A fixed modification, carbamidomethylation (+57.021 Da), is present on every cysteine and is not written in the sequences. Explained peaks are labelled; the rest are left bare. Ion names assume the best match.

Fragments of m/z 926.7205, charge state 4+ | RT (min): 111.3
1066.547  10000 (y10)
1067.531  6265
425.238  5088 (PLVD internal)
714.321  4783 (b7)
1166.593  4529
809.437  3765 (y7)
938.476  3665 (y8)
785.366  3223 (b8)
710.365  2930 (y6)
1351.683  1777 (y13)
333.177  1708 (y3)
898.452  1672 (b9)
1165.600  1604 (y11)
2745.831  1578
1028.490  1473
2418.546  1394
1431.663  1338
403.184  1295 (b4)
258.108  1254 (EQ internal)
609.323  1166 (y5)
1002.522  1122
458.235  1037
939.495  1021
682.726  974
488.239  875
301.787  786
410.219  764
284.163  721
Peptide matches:
  SLSDPDVAIEQQFISAPLVDINGEVGAEVTYLGEK	probable
Calculated mass: 3702.8516 Da | Mass error: +0.3 ppm | Share of listed intensity explained: 65% | Bonds covered: 12 of 34 | Protein: Heat shock protein Hsp88 (SMACR_01721, A0A8S8ZYJ1) | Residues: 74-108 | Organism: Sordaria macrospora | Measured neutral mass: 3702.853 Da | Order taken from the database: S1-D4, P5-V7, E10-N22, G23-E24, G26-A27, Y31-L32, G33-K35

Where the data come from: The biological material was derived from Sordaria macrospora. Experimental condition: strain: R19027 (wild type); genotype: wild type; genome: PRJNA391581; material: mycelium; time: 7 days; medium: BMM liquid medium; method: trypsin digestion, pH 8. Digested with trypsin.